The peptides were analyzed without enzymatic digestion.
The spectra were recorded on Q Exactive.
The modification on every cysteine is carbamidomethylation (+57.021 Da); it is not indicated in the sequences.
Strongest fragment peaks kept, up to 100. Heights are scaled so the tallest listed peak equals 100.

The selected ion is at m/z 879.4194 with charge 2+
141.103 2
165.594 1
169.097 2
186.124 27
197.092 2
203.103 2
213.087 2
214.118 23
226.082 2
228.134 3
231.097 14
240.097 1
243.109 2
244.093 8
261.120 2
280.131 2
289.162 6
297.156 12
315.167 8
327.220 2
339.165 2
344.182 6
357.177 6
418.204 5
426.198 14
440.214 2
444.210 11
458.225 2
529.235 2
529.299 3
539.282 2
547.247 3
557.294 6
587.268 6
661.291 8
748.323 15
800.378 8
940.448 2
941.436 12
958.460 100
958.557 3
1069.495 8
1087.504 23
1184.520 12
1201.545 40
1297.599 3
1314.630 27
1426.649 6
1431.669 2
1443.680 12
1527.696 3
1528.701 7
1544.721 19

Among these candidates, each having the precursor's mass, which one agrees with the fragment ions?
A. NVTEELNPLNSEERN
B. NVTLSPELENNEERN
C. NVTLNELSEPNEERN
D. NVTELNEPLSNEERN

Choose D, NVTELNEPLSNEERN.

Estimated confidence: 99%
Peaks accounted for:
186.124  a2
197.092  b2-NH3
203.103  internal TE-CO
213.087  internal TE-H2O
214.118  b2
226.082  internal NE-H2O
228.134  internal LN
231.097  internal TE
244.093  internal NE
289.162  y2
297.156  b3-H2O
315.167  b3
339.165  internal ELN-H2O
344.182  internal TEL
357.177  internal ELN
418.204  y3
426.198  b4-H2O
444.210  b4
458.225  internal TELN
529.235  y4-H2O
529.299  a5
539.282  b5-H2O
547.247  y4
557.294  b5
661.291  y5
748.323  y6
800.378  b7
940.448  y8-H2O
941.436  y8-NH3
958.460  y8
1069.495  y9-H2O
1087.504  y9
1184.520  y10-NH3
1201.545  y10
1297.599  y11-NH3
1314.630  y11
1426.649  y12-NH3
1443.680  y12
1527.696  y13-NH3
1544.721  y13